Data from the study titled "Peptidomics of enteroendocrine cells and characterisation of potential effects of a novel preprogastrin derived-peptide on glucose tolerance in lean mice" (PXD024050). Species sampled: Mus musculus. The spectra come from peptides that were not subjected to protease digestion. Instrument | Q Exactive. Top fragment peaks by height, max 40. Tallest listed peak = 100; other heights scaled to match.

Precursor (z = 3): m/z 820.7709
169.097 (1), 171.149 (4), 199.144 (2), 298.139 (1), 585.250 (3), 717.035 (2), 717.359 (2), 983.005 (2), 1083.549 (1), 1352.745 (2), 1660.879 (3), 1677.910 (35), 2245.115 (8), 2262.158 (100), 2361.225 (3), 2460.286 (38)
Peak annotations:
ion	m/z
y11	1352.745
y14 +PVE	1677.910
y17++ +ATD	983.005
y20 +PAE	2262.158
y21 +V	2361.225
b2 +VV	199.144
y14-NH3	1660.879
y20-NH3	2245.115
a2	171.149
precursor	2460.286
internal PA	169.097
internal PAE	298.139
internal PAEATD	585.250
Peptide: VVPAEATDPVEQRAQEAPRRQL (tentative)
Neutral mass: 2459.291 Da